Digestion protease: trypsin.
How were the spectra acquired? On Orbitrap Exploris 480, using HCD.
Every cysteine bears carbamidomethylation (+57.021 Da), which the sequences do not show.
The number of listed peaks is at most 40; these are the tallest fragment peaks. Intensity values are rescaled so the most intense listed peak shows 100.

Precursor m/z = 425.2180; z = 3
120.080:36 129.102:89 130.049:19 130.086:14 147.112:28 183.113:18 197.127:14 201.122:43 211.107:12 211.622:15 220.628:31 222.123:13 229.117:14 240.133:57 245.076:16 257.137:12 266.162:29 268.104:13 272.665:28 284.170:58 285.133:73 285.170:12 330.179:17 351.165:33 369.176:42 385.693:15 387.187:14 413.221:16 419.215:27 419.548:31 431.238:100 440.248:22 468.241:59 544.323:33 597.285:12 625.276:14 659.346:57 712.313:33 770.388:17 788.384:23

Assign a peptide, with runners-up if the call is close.
EKEVEDIFHK
Conf.: 99%

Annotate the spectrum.
ion	m/z
immonium F	120.08
y1-H2O	129.10
y1-NH3	130.09
y1	147.11
EV-CO internal	201.12
EV-H2O internal	211.11
EV internal	229.12
b2-H2O	240.13
ED internal	245.08
FH-CO internal	257.14
y2-H2O	266.16
y4++	272.67
y2	284.17
FH internal	285.13
y5++	330.18
b3-H2O	369.18
y6-H2O++	385.69
b3	387.19
precursor-H2O+++	419.22
precursor-NH3+++	419.55
y3	431.24
b4-H2O	468.24
y4	544.32
b5-H2O	597.29
y5	659.35
b6-H2O	712.31
y6-H2O	770.39
y6	788.38

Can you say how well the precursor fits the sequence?
The theoretical value, m/z 425.2189, yields a relative error of -2.2 ppm.

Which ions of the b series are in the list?
b3.

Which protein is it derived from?
Probable splicing factor, arginine/serine-rich 3 (rsp-3, Q9NEW6), residues 22 to 31.